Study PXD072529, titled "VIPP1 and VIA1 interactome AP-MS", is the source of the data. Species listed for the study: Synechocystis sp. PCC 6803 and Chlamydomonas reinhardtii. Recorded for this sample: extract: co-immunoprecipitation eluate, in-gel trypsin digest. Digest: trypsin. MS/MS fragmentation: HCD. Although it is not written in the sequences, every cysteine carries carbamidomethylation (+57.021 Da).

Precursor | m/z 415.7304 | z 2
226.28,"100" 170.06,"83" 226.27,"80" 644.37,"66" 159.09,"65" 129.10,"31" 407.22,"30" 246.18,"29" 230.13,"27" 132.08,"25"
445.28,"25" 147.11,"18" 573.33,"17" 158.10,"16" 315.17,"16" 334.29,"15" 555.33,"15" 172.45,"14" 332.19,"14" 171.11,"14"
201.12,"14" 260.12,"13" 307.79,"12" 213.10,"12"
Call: WAQLNAK, probability 99%
Elemental formula: C38H59N11O10
Theoretical neutral mass: 829.4446 Da
Cleavages seen: 5 of 6
Observed mass: 829.446 Da
Assignments: 147.11 is y1, 332.19 is y3, 445.28 is y4, 573.33 is y5, 644.37 is y6, 129.10 is y1-18, 201.12 is y2-17, 315.17 is y3-17, 230.13 is a2, 407.22 is parent-17^2, 159.09 is Imm-W